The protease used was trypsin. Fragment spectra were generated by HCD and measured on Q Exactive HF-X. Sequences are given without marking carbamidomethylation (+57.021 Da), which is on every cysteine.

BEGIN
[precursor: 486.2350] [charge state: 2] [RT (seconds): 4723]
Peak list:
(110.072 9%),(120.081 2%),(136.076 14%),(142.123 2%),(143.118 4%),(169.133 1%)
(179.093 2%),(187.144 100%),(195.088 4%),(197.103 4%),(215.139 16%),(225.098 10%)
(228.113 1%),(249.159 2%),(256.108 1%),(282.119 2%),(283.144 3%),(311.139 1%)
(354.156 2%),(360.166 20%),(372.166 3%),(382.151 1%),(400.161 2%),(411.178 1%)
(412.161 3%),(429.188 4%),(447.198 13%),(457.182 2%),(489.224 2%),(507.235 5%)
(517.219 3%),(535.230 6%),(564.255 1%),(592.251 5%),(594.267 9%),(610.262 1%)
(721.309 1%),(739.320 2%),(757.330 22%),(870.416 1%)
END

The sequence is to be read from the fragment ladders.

The neutral mass of the precursor (m/z 486.2350, 2+) is 970.455 Da.

y ladder, starting at 19.018 for water plus a proton, read from the C-terminus:
y ion 360.166: +341.148 = unidentified residues
y ion 447.198: +87.032 = S
y ion 594.267: +147.069 = F
y ion 757.330: +163.063 = Y
y ion 870.416: +113.086 = L/I
Gap from the last y ion to MH+: 101.05 = T

Sequence with mass gaps: TLYFS[gap 341.148]. L is written for L/I.

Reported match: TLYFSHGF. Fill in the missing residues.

The gap of 341.148 is HGF, calculated 341.149.
Peptide mass: 970.455 Da (calculated).

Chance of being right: 0.99
Interpreted peaks:
187.144	a2
757.330	y6
360.166	y3
215.139	b2
136.076	immonium Y
447.198	y4
225.098	internal SH
594.267	y5
110.072	immonium H
535.230	internal YFSH
197.103	internal SH-CO
429.188	y4-H2O
195.088	internal HG
372.166	internal FSH
283.144	internal YF-CO
282.119	internal SHG
120.081	immonium F
354.156	internal FSH-H2O
739.320	y6-H2O
311.139	internal YF
870.416	y7